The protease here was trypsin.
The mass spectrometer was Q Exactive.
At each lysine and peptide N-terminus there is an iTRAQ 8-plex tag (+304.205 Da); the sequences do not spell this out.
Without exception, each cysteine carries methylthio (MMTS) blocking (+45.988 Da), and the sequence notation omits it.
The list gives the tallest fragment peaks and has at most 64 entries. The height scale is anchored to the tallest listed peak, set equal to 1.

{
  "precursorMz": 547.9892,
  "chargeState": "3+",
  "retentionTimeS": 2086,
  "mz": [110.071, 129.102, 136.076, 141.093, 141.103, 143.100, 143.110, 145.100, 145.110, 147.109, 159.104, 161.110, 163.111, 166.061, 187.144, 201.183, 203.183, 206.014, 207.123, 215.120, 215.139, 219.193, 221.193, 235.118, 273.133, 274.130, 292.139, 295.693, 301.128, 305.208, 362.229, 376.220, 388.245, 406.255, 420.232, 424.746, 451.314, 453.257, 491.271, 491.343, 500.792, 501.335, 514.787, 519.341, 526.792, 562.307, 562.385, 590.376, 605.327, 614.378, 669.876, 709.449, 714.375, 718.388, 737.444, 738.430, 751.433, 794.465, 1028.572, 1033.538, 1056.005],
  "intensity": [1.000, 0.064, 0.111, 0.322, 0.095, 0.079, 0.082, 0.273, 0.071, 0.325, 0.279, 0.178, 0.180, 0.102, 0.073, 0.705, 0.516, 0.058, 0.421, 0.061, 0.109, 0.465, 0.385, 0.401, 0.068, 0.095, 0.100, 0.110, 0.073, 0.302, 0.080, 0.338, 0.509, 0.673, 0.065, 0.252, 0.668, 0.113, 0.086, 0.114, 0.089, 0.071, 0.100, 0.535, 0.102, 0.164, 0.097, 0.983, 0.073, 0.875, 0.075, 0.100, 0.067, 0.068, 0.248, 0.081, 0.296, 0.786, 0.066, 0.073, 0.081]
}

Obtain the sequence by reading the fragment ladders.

A precursor at m/z 547.9892 with charge 3+ means a neutral mass of 1640.946 Da.

y ladder as read from the C-terminus, with water plus a proton (19.018) as the base:
y1 451.314: +432.296 = K(+304.21)
y2 614.378: +163.064 = Y
y3 751.433: +137.055 = H
Remaining mass between the last y ion and MH+: 890.52 = unidentified residues

b series, N-terminal residue first, counted from a proton (1.007):
b1 406.255: +405.248 = T with the terminal +304.21
b2 519.341: +113.086 = L/I
b3 590.376: +71.035 = A
b4 737.444: +147.068 = F
b5 794.465: +57.021 = G
b7 1028.572: +234.107 = maybe A + Y, or F + S, or H + P; order not shown
Subtract the last b ion from the whole peptide (MH+, less water): 595.37 = maybe K(+304.21) + Y; order not shown

Joining the ladders at b 794.465 and y 751.433: 97.06 = P

The peptide matched here is TIAFGPHYK; its mass is calculated as 1640.950 Da. The masses do not tell L from I, so that choice is not read from the ladders.

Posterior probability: 99%
Peak labels: {"110.071": "H immonium", "136.076": "Y immonium", "207.123": "internal PH-CO", "235.118": "internal PH", "273.133": "internal HY-CO", "292.139": "internal GPH", "301.128": "internal HY", "305.208": "tag ion", "376.220": "y3^2", "406.255": "b1", "424.746": "y4^2", "451.314": "y1", "453.257": "y5^2", "491.343": "a2", "501.335": "b2-H2O", "514.787": "b7^2", "519.341": "b2", "526.792": "y6^2", "562.307": "y7^2", "562.385": "a3", "590.376": "b3", "614.378": "y2", "709.449": "a4", "737.444": "b4", "751.433": "y3", "794.465": "b5", "1028.572": "b7"}